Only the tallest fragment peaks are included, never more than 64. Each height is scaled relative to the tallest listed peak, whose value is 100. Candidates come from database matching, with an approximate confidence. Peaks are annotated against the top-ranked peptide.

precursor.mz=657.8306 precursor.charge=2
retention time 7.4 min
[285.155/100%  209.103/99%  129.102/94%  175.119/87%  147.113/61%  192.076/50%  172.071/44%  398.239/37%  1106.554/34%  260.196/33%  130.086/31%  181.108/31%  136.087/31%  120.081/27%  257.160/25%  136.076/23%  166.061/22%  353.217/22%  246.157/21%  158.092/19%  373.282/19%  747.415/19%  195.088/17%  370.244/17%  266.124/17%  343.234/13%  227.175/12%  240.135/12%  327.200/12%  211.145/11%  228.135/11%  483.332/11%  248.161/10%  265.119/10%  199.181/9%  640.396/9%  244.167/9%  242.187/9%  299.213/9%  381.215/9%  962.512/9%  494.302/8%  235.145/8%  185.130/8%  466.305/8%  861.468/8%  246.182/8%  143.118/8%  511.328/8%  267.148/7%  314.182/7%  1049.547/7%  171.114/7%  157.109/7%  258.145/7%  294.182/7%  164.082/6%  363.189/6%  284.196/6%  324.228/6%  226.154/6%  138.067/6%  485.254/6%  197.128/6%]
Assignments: 175.119 [y(1) +R] | 747.415 [y(6)] | 861.468 [y(7) +N] | 962.512 [y(8) +T] | 1049.547 [y(9) +S] | 1106.554 [y(10) +G] | 209.103 [b(2) +AH] | 266.124 [b(3) +G] | 157.109 [y(1)-H2O] | 158.092 [y(1)-NH3] | 257.160 [y(2)-NH3] | 181.108 [a(2)] | 136.076 [imm(Y)]
Candidates, best first: {"AHGSTNPYNVVR": "high"}
PTMs: none
Calculated mass: 1313.6476 Da
Backbone bonds with an ion: 6 of 11
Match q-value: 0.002
Observed mass: 1313.647 Da

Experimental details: Recorded for this sample: organism: wastewater treatment plant microbial community; extract: total protein, tryptic peptides. Protease: trypsin. Instrument: Q Exactive Plus; fragmentation: HCD.